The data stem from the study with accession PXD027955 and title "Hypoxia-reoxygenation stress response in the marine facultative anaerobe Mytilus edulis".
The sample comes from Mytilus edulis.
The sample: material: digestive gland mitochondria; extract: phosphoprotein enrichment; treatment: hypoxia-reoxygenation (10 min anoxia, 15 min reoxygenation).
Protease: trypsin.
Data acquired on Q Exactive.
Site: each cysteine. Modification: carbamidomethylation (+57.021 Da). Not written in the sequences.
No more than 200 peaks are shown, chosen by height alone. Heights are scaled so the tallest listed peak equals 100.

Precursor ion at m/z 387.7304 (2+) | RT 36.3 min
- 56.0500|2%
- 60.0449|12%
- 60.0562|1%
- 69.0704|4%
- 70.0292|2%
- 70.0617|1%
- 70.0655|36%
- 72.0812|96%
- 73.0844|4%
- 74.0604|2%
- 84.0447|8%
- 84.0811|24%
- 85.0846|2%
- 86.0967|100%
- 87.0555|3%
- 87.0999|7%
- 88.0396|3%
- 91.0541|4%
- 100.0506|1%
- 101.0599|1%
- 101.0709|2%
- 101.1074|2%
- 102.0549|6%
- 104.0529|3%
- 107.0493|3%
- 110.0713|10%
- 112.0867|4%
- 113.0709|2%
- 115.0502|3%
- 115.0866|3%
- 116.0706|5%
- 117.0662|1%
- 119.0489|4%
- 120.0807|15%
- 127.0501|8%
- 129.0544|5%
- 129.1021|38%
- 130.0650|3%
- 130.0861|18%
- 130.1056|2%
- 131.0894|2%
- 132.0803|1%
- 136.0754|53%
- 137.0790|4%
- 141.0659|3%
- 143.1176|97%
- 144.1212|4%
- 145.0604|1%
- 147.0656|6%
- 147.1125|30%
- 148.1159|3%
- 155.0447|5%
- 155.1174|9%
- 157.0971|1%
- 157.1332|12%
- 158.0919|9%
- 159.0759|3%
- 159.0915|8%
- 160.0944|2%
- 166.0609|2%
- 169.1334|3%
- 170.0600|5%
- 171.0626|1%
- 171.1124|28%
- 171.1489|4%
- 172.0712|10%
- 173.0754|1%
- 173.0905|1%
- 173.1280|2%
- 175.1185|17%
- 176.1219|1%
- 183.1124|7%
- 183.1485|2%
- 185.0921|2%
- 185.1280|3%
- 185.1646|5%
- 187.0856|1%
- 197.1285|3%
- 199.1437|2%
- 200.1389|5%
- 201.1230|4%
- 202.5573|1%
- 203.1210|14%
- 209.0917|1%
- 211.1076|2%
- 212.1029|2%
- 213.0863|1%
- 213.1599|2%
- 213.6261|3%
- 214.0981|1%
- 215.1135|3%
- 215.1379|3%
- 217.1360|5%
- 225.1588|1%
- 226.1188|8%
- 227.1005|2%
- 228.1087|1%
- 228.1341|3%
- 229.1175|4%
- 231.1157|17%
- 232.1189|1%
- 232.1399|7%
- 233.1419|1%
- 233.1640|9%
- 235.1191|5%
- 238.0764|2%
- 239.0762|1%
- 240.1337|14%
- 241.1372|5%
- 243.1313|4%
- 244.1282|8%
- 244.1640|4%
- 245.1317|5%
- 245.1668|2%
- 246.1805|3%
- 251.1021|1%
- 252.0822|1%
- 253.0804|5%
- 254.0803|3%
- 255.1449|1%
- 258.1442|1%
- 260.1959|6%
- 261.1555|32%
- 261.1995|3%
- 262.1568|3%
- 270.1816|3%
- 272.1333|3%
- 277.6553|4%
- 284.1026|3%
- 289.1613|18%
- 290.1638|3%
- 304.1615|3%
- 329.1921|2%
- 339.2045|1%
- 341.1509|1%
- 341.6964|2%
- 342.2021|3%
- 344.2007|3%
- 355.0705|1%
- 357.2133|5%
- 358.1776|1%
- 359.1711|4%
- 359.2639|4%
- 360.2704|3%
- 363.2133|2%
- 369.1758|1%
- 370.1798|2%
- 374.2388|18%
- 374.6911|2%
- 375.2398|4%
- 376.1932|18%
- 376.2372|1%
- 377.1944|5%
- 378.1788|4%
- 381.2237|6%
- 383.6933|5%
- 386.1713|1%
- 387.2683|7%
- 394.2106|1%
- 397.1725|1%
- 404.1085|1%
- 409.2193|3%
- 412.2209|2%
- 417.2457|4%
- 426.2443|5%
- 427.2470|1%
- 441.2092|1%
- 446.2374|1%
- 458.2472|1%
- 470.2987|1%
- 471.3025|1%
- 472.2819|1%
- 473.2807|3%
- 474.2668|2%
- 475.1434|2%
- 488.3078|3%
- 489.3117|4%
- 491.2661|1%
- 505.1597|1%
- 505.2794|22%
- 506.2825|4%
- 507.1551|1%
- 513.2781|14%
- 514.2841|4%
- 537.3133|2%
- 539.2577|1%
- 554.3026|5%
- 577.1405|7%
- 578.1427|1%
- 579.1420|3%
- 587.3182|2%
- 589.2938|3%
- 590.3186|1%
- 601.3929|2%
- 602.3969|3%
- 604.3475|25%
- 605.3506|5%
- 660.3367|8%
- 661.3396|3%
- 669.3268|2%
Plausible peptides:
#1 AVVMLNK (0.95)
Formula: C34H63N9O9S
Intensity explained: 50%
Backbone bonds with an ion: 5 of 6
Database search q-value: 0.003
Protein: protein-tyrosine-phosphatase (MEDL_45482, A0A8S3TGL1)
Location: 114-120
Precursor neutral mass: 773.446 Da
What each peak is: 72.0812 = immonium V; 73.0844 = immonium V isotope; 84.0811 = immonium K-NH3; 85.0846 = immonium K-NH3 isotope; 86.0967 = immonium L/I; 87.0555 = immonium N; 87.0999 = immonium L/I isotope; 101.1074 = immonium K; 104.0529 = immonium M; 129.1021 = y(1)-H2O; 130.0861 = y(1)-NH3; 130.1056 = y(1)-H2O isotope; 131.0894 = y(1)-NH3 isotope; 143.1176 = a(2); 144.1212 = a(2) isotope; 147.1125 = y(1); 148.1159 = y(1) isotope; 171.1124 = b(2); 171.1489 = int VV-CO; 199.1437 = int VV; 200.1389 = int LN-CO; 203.1210 = int VM-CO; 217.1360 = int ML-CO; 228.1341 = int LN; 231.1157 = int VM; 232.1189 = int VM isotope; 244.1282 = y(2)-NH3; 245.1317 = int ML; 261.1555 = y(2); 262.1568 = y(2) isotope; 270.1816 = b(3); 344.2007 = int VML; 357.2133 = y(3)-NH3; 359.1711 = int MLN; 374.2388 = y(3); 375.2398 = y(3) isotope; 505.2794 = y(4); 506.2825 = y(4) isotope; 587.3182 = y(5)-NH3; 604.3475 = y(5); 605.3506 = y(5) isotope